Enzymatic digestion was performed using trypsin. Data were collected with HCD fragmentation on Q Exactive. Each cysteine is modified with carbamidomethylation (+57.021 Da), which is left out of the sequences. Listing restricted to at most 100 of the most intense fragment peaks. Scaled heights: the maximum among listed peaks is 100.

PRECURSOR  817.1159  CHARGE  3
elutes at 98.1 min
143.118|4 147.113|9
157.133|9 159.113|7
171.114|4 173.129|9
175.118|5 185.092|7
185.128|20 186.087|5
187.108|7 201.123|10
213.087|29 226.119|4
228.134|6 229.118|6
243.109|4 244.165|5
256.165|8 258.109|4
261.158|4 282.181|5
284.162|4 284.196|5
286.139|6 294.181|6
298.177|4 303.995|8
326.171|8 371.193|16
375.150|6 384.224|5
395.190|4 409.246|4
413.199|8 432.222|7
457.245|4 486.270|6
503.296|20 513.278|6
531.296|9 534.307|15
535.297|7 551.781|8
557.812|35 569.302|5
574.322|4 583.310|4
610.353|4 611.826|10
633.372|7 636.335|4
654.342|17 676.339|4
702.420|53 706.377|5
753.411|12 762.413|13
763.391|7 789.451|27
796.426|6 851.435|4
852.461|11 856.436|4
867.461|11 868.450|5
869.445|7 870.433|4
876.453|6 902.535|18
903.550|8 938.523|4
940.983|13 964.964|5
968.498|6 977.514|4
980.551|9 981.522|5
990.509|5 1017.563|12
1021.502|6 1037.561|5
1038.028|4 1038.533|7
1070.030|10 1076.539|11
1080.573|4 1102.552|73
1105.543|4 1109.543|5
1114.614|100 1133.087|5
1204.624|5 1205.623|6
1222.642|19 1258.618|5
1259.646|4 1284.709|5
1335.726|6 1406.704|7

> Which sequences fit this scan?
LAADPSVVNLGQGLPDISPPVYVK - confident, 99%

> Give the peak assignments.
  143.118 LG-CO internal
  147.113 y1+
  157.133 a2+
  159.113 SV-CO internal
  171.114 LG internal
  173.129 IS-CO internal
  185.092 PS internal
  185.128 b2+
  186.087 GQ internal
  187.108 SV internal
  201.123 IS internal
  213.087 DP internal
  228.134 NL internal
  229.118 DI internal
  243.109 GQG internal
  256.165 b3+
  258.109 AAD internal
  284.162 PSV internal
  294.181 PPV internal
  298.177 ISP internal
  326.171 LPD internal
  371.193 b4+
  384.224 VNLG internal
  409.246 y3+
  457.245 PPVY internal
  557.812 y10++
  610.353 PSVVNL internal
  636.335 b7-H2O+
  654.342 b7+
  702.420 y6+
  753.411 b8+
  789.451 y7+
  867.461 b9+
  902.535 y8+
  980.551 b10+
  1017.563 y9+
  1037.561 b11+
  1114.614 y10+
  1204.624 b13-H2O+
  1205.623 b13-NH3+
  1222.642 b13+
  1284.709 y12+
  1335.726 b14+

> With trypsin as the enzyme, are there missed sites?
None were missed.